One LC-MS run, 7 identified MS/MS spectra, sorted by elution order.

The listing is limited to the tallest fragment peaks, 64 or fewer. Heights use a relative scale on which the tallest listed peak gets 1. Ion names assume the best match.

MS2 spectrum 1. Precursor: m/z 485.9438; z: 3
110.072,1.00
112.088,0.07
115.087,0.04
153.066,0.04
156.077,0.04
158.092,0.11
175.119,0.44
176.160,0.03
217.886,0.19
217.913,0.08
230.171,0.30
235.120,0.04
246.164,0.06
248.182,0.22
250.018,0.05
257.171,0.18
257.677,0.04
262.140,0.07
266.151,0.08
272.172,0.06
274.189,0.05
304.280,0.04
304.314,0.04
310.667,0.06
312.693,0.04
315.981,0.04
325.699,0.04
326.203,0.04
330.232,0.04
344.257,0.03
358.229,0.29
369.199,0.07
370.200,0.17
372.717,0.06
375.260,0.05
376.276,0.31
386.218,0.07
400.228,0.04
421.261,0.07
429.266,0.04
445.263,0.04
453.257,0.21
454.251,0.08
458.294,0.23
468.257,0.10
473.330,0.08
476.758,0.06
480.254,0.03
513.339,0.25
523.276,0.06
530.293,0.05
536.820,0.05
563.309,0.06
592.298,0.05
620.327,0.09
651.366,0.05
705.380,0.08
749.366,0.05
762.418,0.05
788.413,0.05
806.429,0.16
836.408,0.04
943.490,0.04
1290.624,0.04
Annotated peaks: [(110.07, "immonium H"), (230.17, "tag ion"), (257.17, "y2^2+"), (325.70, "y3^2+"), (376.28, "y1"), (513.34, "y2"), (592.30, "b3"), (705.38, "b4"), (788.41, "b5-H2O"), (806.43, "b5"), (943.49, "b6")]
Peptide: (tmt)-C(cam)TTLTHHK(tmt) - 95%

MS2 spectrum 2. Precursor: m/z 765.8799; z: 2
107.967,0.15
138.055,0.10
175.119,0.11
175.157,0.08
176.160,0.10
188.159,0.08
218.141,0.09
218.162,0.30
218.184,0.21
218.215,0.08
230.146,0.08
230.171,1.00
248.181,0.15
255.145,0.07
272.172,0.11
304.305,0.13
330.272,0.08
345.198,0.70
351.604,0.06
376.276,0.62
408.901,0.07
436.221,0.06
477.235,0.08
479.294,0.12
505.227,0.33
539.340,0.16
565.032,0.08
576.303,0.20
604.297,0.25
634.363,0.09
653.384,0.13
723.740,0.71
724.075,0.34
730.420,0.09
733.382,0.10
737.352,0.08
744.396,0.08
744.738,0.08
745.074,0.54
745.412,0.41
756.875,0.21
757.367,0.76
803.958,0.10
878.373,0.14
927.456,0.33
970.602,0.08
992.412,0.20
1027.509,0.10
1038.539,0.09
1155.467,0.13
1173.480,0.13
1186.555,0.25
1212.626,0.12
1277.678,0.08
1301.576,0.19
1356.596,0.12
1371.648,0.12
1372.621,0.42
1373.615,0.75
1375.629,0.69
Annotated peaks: [(230.17, "tag ion"), (345.20, "b1"), (376.28, "y1"), (477.24, "a2"), (505.23, "b2"), (539.34, "y2"), (576.30, "a3"), (604.30, "b3"), (653.38, "y3"), (756.88, "precursor-H2O^2+"), (757.37, "precursor-NH3^2+"), (878.37, "b5"), (927.46, "y5"), (992.41, "b6"), (1155.47, "b7"), (1186.56, "y7")]
Peptide: (tmt)-DC(cam)VC(cam)NNYK(tmt) - 99%

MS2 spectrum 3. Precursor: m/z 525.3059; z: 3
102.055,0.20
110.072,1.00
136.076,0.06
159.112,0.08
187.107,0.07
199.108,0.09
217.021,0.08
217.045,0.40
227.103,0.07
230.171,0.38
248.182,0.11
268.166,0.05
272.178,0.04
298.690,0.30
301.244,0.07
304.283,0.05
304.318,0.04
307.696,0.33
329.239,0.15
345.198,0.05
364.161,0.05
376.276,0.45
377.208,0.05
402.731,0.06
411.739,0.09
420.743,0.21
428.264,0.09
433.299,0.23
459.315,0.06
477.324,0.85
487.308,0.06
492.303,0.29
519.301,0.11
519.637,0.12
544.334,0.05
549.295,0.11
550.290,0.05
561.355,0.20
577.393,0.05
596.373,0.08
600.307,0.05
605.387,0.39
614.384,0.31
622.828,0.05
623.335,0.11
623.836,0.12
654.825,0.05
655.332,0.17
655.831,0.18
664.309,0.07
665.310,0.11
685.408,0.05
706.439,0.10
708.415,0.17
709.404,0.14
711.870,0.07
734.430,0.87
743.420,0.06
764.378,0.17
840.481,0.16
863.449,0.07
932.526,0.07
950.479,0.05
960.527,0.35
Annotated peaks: [(102.06, "immonium E"), (110.07, "immonium H"), (136.08, "immonium Y"), (199.11, "EP-CO internal"), (227.10, "EP internal"), (230.17, "tag ion"), (298.69, "y3-H2O^2+"), (301.24, "a1"), (307.70, "y3^2+"), (329.24, "b1"), (364.16, "PEH internal"), (376.28, "y1"), (411.74, "y5-H2O^2+"), (420.74, "y5^2+"), (459.32, "y2-H2O"), (477.32, "y2"), (492.30, "b2"), (519.30, "precursor-H2O^3+"), (519.64, "precursor-H2O^3+ isotope"), (549.30, "b7^2+"), (577.39, "a3"), (596.37, "y3-H2O"), (605.39, "b3"), (614.38, "y3"), (623.34, "y8^2+"), (623.84, "y8^2+ isotope"), (706.44, "a4"), (734.43, "b4"), (743.42, "y4"), (840.48, "y5"), (932.53, "a6"), (960.53, "b6")]
Peptide: (tmt)-VYLEPEHTK(tmt) - 99%

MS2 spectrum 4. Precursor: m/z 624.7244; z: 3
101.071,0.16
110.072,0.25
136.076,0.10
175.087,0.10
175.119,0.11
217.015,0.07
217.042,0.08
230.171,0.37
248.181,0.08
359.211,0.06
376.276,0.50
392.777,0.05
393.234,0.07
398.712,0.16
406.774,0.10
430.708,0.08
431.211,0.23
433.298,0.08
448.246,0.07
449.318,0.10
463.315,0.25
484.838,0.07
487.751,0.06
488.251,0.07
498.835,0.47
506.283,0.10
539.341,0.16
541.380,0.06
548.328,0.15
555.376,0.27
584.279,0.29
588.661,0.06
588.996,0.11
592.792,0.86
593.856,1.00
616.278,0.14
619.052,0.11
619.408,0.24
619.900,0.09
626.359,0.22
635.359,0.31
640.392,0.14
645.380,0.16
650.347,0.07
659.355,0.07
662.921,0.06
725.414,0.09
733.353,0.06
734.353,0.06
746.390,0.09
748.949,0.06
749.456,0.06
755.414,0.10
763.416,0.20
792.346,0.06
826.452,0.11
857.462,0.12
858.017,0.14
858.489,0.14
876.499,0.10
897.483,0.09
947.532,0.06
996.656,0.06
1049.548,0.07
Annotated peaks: [(101.07, "immonium Q"), (230.17, "tag ion"), (376.28, "y1"), (406.77, "b4^2+"), (463.32, "b5^2+"), (498.84, "b6^2+"), (548.33, "y3"), (555.38, "b7^2+"), (619.05, "precursor-NH3^3+"), (619.41, "b8^2+"), (635.36, "y4"), (662.92, "b9^2+"), (746.39, "y5-NH3"), (748.95, "b11^2+"), (749.46, "b11^2+ isotope"), (763.42, "y5"), (858.49, "y6-H2O"), (876.50, "y6"), (947.53, "y7"), (996.66, "b6")]
Peptide: (tmt)-K(tmt)GPALAIQSGDK(tmt) - 99%

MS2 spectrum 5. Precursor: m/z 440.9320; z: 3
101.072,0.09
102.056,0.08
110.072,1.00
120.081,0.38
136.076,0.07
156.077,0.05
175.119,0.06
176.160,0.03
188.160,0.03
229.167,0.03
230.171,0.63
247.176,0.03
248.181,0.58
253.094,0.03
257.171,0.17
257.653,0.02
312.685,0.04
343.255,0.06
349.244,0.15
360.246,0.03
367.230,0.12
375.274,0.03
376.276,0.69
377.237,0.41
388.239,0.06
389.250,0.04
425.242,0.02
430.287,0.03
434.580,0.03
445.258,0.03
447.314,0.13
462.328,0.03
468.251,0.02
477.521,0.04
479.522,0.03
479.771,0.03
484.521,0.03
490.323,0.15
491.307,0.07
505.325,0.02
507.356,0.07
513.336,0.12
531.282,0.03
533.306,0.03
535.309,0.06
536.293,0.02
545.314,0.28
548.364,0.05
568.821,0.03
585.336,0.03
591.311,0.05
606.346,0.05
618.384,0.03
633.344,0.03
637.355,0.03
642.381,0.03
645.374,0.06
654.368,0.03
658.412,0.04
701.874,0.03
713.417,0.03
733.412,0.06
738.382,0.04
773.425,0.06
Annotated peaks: [(230.17, "tag ion"), (376.28, "y1"), (430.29, "b2"), (447.31, "y2"), (545.31, "b3"), (548.36, "y3"), (645.37, "y4-H2O"), (773.43, "b5")]
Peptide: (tmt)-SLDIDTAK(tmt) - 95%
Looks chimeric with: (tmt)-HFAFSDTLR (3+), giving y1 175.12, y3 389.25, b3 585.34, y5 591.31, y6 738.38

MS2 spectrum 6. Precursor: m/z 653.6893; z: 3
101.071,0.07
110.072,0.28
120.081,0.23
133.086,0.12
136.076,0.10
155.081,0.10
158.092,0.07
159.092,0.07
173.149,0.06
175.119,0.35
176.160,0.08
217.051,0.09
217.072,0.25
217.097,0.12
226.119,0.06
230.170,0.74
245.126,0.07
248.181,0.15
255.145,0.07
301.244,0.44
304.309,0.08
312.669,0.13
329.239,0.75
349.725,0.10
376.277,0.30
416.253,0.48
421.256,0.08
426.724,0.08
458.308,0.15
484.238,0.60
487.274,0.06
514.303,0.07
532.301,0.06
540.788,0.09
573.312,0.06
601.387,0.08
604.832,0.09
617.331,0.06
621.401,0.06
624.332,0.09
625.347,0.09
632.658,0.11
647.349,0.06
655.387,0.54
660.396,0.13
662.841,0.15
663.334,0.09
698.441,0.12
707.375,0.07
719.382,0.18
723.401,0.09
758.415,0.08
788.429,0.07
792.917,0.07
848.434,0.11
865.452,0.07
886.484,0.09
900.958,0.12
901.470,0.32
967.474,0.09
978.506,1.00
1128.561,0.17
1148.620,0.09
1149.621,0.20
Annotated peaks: [(120.08, "immonium F"), (158.09, "y1-NH3"), (175.12, "y1"), (230.17, "tag ion"), (245.13, "y2-NH3"), (416.25, "b3^2+"), (532.30, "b5^2+"), (662.84, "b7^2+"), (719.38, "b8^2+"), (792.92, "b9^2+"), (1128.56, "y9")]
Peptide: (tmt)-K(tmt)EDTMTC(cam)LFLSR - 99%

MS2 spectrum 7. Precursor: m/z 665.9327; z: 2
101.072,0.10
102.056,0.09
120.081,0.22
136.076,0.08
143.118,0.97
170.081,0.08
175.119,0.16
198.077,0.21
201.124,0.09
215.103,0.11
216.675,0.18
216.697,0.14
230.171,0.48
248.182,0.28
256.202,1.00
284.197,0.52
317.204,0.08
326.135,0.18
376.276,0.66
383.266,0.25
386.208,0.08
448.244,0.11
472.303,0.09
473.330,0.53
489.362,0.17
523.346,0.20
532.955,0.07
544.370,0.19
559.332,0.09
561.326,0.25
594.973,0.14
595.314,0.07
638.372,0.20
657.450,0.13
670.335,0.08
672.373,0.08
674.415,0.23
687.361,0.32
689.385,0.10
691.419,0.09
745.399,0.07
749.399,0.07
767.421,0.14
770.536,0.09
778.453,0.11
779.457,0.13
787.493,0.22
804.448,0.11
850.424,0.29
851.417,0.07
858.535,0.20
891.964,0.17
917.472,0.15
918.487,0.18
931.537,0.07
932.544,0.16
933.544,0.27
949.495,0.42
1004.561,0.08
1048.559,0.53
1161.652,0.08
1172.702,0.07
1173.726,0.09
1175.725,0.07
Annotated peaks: [(230.17, "tag ion"), (317.20, "b1"), (376.28, "y1"), (448.24, "b2"), (473.33, "y2"), (544.37, "y3"), (561.33, "b3"), (657.45, "y4"), (674.42, "b4"), (770.54, "y5"), (787.49, "b5"), (858.54, "b6")]
Peptide: (tmt)-SMLLLAPK(tmt) - 99%

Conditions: The biological source of the sample is Rattus norvegicus. Sample details: material: adenohypophysis; multiplexed conditions: negative control and GnRH (gonadorelin) treated. Enzymatic digestion was performed using trypsin. MS/MS on Q Exactive HF, fragmentation by HCD.